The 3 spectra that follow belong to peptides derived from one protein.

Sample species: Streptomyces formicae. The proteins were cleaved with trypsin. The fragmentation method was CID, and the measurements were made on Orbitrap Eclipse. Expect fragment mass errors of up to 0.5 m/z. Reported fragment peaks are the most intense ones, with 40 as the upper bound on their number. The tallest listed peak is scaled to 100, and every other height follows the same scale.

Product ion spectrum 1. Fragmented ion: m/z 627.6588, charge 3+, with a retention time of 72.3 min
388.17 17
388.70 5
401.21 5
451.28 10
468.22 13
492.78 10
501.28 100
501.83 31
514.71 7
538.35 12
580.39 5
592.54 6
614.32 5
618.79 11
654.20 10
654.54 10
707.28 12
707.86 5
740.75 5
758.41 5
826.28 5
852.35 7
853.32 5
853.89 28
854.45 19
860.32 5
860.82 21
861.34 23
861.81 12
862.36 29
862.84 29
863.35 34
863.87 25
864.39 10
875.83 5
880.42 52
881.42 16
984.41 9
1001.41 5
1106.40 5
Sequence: (tmtpro)-YWPEPEAFRPER
Estimated probability: 99%
Labelled peaks:
388.17	y6++
401.21	y3
468.22	b1
501.28	y8++
580.39	b7-H2O++
614.32	y10++
654.20	b2
707.28	y11++
740.75	b9++
758.41	y6-NH3
852.35	a4
853.89	b11++
862.36	b4-H2O
880.42	b4
881.42	b4 isotope
984.41	y8-NH3
1001.41	y8
1106.40	b6

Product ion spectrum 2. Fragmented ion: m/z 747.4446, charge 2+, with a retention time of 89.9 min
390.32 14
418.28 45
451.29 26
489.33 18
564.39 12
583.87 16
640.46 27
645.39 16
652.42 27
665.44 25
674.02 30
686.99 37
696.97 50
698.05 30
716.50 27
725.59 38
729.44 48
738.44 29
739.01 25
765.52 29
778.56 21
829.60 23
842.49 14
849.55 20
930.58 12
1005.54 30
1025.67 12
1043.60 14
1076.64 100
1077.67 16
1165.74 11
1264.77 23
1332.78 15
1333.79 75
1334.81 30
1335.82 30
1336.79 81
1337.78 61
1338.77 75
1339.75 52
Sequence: (tmtpro)-LAYIPFGVGPR
Estimated probability: 99%
Labelled peaks:
390.32	a1
418.28	b1
489.33	b2
652.42	b3
729.44	y7
738.44	p-H2O++
765.52	b4
842.49	y8
1005.54	y9
1076.64	y10
1077.67	y10 isotope
1165.74	b8

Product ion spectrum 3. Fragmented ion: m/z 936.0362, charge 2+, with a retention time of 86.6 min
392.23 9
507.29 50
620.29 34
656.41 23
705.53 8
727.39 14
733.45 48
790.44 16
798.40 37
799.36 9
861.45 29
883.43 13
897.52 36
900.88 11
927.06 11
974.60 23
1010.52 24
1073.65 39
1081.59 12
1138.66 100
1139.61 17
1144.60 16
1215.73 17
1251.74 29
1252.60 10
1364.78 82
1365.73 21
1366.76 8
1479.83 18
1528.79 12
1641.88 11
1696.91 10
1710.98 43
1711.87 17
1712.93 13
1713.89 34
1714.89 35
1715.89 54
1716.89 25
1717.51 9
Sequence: (tmtpro)-SDLIGALVAAGQQPAR
Estimated probability: 99%
Labelled peaks:
392.23	b1
507.29	b2
620.29	b3
656.41	y6
705.53	a4
727.39	y7
733.45	b4
790.44	b5
798.40	y8
799.36	y8 isotope
861.45	b6
897.52	y9
927.06	p-H2O++
974.60	b7
1010.52	y10
1073.65	b8
1081.59	y11
1138.66	y12
1139.61	y12 isotope
1144.60	b9
1215.73	b10
1251.74	y13
1252.60	y13 isotope
1364.78	y14
1365.73	y14 isotope
1479.83	y15
1528.79	b13
1696.91	b15

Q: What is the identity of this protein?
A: Cytochrome P450 (KY5_3474, A0A291QA39).

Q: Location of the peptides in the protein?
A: SDLIGALVAAGQQPAR (228-243), YWPEPEAFRPER (356-367), LAYIPFGVGPR (379-389).

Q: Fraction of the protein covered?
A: 39 of 446 residues covered (9%).